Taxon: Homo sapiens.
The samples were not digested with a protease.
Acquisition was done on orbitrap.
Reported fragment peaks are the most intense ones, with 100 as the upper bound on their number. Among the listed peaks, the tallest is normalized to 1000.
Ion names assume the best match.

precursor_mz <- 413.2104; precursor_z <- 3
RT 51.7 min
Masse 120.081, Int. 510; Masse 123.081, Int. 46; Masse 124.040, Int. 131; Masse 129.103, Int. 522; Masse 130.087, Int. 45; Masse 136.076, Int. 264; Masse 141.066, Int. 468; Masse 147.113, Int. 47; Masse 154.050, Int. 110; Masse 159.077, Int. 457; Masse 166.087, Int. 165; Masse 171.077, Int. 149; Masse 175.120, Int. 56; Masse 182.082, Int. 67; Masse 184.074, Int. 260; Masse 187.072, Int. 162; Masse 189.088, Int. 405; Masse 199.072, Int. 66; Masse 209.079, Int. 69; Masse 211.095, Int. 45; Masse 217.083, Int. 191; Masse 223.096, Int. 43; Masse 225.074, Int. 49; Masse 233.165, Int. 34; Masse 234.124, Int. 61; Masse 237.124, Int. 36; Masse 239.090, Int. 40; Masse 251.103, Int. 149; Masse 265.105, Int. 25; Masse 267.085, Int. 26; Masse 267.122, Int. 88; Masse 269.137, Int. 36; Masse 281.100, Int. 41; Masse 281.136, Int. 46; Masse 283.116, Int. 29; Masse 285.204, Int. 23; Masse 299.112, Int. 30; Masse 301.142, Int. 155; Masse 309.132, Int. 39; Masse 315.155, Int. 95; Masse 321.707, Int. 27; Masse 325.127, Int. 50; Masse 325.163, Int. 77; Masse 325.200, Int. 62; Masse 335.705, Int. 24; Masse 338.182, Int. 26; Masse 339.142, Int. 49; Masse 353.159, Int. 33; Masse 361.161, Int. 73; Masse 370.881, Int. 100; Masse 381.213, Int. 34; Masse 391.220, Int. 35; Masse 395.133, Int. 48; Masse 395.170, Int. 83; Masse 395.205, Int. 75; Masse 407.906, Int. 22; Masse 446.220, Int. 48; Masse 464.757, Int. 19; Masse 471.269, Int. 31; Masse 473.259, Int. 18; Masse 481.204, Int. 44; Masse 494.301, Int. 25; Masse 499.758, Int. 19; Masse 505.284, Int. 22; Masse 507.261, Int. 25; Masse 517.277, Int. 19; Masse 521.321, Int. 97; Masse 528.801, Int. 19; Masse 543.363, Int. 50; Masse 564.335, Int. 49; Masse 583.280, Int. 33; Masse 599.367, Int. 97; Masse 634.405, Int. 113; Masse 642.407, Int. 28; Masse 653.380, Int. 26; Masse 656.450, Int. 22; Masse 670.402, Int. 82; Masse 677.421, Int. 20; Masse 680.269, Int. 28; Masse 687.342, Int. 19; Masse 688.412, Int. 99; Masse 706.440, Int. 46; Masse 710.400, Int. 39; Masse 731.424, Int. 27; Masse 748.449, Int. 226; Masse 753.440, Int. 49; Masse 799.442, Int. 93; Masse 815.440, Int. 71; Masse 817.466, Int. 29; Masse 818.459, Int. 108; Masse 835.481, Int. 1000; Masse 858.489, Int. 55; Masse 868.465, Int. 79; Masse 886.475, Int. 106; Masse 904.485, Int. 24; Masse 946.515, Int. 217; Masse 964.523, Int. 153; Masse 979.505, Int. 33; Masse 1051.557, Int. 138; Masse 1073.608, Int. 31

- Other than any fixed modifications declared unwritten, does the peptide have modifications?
  The answer is no.

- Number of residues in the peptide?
  Residues: 11.

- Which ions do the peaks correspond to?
  166.09 → y1
237.12 → y2
521.32 → y4
634.41 → y5
748.45 → y6
835.48 → y7
964.52 → y8
1051.56 → y9
187.07 → b2
731.42 → y6-NH3
817.47 → y7-H2O
818.46 → y7-NH3
946.52 → y8-H2O
517.28 → y9-H2O++
159.08 → a2
471.27 → int SNLR
120.08 → imm(F)

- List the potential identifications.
  GESESNLRKAF - secure, 99%

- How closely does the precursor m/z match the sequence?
  The computed m/z is 413.2106; the error is therefore -0.4 ppm.

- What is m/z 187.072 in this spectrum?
  The ion observed at m/z 187.072 is b2. It represents the first 2 residues (GE), charge 1+.

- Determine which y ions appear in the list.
  y1, y2, y4, y5, y6, y7, y8 and y9.

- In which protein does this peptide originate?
  Transitional endoplasmic reticulum ATPase (VCP, P55072), residues 280 to 290.